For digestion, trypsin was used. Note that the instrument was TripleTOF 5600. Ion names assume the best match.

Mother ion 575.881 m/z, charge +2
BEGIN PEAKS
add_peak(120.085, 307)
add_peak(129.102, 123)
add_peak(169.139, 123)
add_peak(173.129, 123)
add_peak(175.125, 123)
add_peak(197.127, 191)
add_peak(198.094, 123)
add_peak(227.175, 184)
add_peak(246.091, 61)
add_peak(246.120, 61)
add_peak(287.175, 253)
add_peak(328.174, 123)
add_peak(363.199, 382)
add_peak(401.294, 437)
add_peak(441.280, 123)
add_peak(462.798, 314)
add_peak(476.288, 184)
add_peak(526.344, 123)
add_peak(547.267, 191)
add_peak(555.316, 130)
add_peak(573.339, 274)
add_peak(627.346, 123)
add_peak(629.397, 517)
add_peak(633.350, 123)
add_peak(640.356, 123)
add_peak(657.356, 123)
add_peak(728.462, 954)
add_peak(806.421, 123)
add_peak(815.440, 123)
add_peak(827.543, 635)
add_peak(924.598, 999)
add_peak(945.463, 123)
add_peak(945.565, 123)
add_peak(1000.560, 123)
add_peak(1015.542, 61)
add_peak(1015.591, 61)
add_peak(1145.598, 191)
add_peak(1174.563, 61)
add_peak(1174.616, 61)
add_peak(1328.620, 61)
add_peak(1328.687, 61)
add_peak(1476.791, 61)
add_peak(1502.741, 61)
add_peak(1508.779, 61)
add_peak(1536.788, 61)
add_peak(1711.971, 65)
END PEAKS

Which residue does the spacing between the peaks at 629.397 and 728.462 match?
With a residue mass of 99.068, valine (V) matches the gap of 99.065.

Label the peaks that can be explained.
  197.127 PV internal
  227.175 b2
  401.294 y3
  462.798 y8^2
  629.397 y5
  728.462 y6
  827.543 y7
  924.598 y8

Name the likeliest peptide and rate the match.
* ILPVVLDLLR 99%

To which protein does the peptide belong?
Plakophilin-3a (pkp3a, A0A9Q9XX42), residues 722 to 731.

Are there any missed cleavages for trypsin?
No missed cleavages.